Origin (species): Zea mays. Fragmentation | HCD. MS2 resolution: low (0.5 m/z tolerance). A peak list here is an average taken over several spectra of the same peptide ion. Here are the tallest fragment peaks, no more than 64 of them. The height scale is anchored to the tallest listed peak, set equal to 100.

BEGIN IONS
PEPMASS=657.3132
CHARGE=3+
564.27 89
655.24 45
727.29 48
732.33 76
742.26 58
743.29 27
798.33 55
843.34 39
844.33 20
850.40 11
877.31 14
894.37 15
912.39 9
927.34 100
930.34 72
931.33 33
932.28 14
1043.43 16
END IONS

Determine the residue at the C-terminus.
Lysine (K)

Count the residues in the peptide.
18 residues long.

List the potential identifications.
NHAQIYAELSTSYSNGSK
Confidence in the match: confident, 99%
Also possible: nothing close

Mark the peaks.
| m/z | ion |
|---|---|
| 564.27 | b5+ or b10++ |
| 655.24 | y6+ |
| 727.29 | b6+ |
| 742.26 | y7+ |
| 743.29 | y7+ isotope |
| 798.33 | b7+ |
| 843.34 | y8+ |
| 844.33 | y8+ isotope |
| 912.39 | b17++ or y9-H2O+ |
| 927.34 | b8+ |
| 930.34 | y9+ |
| 931.33 | y9+ isotope |
| 1043.43 | y10+ |

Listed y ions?
y6, y7, y8, y9 and y10.

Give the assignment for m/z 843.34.
Ion: y8+. m/z: 843.34. Corresponds to the last 8 residues (TSYSNGSK), charge 1+.